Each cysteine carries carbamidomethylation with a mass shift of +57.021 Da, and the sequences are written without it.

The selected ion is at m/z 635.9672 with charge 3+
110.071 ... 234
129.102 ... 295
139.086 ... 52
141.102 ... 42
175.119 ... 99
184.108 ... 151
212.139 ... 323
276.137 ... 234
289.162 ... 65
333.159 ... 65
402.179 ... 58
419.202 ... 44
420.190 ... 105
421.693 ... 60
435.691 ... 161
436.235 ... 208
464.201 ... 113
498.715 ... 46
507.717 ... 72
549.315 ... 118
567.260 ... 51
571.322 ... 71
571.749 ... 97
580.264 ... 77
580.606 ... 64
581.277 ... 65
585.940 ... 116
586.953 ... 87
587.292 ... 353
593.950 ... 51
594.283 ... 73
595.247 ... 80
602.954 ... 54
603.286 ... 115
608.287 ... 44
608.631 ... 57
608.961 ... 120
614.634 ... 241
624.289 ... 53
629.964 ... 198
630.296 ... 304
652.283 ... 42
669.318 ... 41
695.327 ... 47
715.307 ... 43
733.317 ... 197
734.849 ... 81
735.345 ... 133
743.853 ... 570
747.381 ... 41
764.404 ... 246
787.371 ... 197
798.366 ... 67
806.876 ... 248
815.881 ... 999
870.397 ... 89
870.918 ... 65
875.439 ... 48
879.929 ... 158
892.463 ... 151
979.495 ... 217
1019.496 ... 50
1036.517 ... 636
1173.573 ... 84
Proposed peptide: M[+15.9949]KGSPSEHGSQQSIFNR
Match confidence: 99%
Mods: oxidation on M1
Calculated mass: 1904.8799 Da
Error: -0.1 ppm
Cleavages seen: 14 of 16
Protein: Calpain-13 (CAPN13, Q6MZZ7)
Protein positions: 492-508
Species: Homo sapiens
Stretches of unproven order: S6-E7, Q12-S13
Peak annotations:
110.071: imm. H
175.119: y(1)
212.139: b(2)-CH4SO
276.137: b(2)
289.162: y(2)
333.159: b(3)
402.179: b(4)-H2O
419.202: y(3)-NH3
420.190: b(4)
435.691: b(8)++
436.235: y(3)
464.201: b(9)++
498.715: b(10)-H2O++
507.717: b(10)++
549.315: y(4)
571.749: b(11)++
586.953: y(16)+++
587.292: y(10)++
595.247: int(PSEHGS)
614.634: parent-CH4SO+++
629.964: parent-H2O+++
630.296: parent-NH3+++
669.318: b(7)-CH4SO
695.327: y(12)++
715.307: b(7)-H2O
733.317: b(7)
734.849: y(13)-H2O++
735.345: y(13)-NH3++
743.853: y(13)++
747.381: y(6)-NH3
764.404: y(6)
787.371: y(14)++
806.876: y(15)-H2O++
815.881: y(15)++
870.918: y(16)-H2O++
875.439: y(7)-NH3
879.929: y(16)++
892.463: y(7)
979.495: y(8)
1019.496: y(9)-NH3
1036.517: y(9)
1173.573: y(10)

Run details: Sample: Homo sapiens. Proteolytic enzyme: trypsin. Acquired with HCD fragmentation.